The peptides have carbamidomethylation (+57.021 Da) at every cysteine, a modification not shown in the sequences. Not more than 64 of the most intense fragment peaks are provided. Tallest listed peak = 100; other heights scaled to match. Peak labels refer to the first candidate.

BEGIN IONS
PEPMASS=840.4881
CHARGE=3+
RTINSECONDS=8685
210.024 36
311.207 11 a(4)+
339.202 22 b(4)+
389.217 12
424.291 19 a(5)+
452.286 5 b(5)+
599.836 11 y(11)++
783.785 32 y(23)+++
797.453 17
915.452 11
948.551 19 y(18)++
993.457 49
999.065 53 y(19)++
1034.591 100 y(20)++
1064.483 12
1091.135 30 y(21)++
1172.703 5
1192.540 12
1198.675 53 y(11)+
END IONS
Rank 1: LGPALATGNSVVLKPSEKSPLTAIR
Certainty: 60%
Not ruled out: anything else (confidence 40%)
Observed mass: 2518.442 Da

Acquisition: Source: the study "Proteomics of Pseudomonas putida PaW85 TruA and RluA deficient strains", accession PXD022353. Sample origin: Pseudomonas putida KT2440. Conditions of this sample: strain: PaW85 (KT2440 isogenic); material: whole cells; genotype: truA deletion; medium: M9 glucose + casamino acids; time: mid-log phase. The protease here was trypsin. MS used: LTQ Orbitrap XL.